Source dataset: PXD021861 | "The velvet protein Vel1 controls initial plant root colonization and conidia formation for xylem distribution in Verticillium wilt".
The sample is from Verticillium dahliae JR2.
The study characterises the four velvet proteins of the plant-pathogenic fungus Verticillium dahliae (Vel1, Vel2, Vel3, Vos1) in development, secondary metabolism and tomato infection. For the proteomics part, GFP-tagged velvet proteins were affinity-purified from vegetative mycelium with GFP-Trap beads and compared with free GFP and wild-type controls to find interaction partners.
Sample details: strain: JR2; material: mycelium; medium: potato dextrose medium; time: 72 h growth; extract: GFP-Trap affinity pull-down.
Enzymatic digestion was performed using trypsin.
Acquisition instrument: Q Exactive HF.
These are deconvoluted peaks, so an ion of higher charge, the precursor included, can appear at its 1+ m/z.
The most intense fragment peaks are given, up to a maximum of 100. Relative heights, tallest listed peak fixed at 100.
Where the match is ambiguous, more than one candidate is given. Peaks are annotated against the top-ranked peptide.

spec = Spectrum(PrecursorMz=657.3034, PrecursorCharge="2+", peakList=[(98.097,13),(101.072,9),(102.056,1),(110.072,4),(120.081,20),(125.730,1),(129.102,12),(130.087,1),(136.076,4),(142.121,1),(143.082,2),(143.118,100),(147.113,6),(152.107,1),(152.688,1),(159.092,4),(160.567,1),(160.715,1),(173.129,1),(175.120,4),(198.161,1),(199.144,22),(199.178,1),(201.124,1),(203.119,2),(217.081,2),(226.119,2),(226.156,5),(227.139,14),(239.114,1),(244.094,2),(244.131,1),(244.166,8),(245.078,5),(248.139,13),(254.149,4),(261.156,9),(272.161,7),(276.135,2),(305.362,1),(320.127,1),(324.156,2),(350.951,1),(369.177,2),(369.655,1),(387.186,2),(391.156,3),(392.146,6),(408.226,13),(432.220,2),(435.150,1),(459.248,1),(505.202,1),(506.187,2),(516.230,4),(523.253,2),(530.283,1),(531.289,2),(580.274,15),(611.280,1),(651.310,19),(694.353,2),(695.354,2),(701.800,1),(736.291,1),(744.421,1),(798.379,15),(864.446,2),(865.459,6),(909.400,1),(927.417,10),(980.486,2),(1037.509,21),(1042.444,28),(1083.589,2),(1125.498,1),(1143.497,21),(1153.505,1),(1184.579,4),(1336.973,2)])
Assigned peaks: 147.11 -> y1 +K, 261.16 -> y2 +N, 408.23 -> y3 +F, 523.25 -> y4 +D, 580.27 -> y5 +G, 651.31 -> y6 +A, 798.38 -> y7 +F, 927.42 -> y8 +E, 1042.44 -> y9 +D, 1143.50 -> y10 +T, 272.16 -> b2 +(+57.02)-LT, 387.19 -> b3 +D, 516.23 -> b4 +E, 129.10 -> y1-H2O, 130.09 -> y1-NH3, 244.13 -> y2-NH3, 254.15 -> b2-H2O, 369.18 -> b3-H2O, 143.12 -> a1, 244.17 -> a2, 217.08 -> internal-TD, 244.09 -> internal-AGD, 245.08 -> internal-DE, 276.14 -> internal-FAG, 320.13 -> internal-GDF, 392.15 -> internal-DEF, 102.06 -> immonium E, 120.08 -> immonium F
Interpretation: (+57.02)-LTDEFAGDFNK [strong, 85%]
Formula: C58H84N14O21
Calculated mass: 1312.5935 Da
Explained intensity: 64%
Cleavages seen: 10 of 10
Neutral mass: 1312.592 Da